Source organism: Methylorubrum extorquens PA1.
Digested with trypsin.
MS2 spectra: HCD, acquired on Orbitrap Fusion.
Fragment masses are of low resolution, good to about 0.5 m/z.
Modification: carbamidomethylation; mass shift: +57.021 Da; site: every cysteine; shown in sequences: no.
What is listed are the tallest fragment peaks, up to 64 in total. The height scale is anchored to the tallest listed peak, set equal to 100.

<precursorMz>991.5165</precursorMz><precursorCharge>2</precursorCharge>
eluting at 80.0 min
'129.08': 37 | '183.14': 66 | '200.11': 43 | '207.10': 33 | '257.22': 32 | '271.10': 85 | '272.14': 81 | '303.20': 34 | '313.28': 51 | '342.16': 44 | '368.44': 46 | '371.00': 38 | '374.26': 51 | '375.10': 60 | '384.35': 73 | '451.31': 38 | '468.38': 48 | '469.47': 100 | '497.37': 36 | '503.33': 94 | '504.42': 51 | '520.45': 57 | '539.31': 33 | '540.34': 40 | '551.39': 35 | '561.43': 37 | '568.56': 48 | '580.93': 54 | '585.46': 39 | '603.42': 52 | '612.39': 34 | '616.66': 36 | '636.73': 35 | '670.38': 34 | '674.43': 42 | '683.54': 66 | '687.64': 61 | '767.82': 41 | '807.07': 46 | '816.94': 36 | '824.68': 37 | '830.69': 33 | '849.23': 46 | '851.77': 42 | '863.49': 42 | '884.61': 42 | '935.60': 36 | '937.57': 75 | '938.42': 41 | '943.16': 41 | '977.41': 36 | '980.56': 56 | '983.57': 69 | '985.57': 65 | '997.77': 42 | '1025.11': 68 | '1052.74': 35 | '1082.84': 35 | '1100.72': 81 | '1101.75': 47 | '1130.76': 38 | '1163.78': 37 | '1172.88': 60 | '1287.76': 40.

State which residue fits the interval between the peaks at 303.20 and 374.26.
The gap is 71.06, which matches alanine (A), residue mass 71.04.

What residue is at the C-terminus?
Arginine (R)

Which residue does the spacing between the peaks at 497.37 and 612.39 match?
The gap equals 115.02 and corresponds to aspartate (D), which has a residue mass of 115.03.

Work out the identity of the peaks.
- 200.11: b2
- 271.10: b3
- 303.20: y2
- 374.26: y3
- 384.35: b4
- 497.37: b5
- 503.33: y4
- 612.39: b6
- 616.66: y5
- 683.54: b7
- 687.64: y6
- 1100.72: y11
- 1101.75: y11 iso1

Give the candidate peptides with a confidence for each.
{"AQALLDAQAAAEAAALEAQR": "99%"}

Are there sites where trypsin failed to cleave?
No missed sites.

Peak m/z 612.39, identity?
m/z 612.39 is due to b6, that is, the first 6 residues (AQALLD), charge 1+.

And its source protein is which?
Cell division protein (ftsK, A0A2N9AL33), residues 223 to 242 (other genes whose proteins hold it: 1).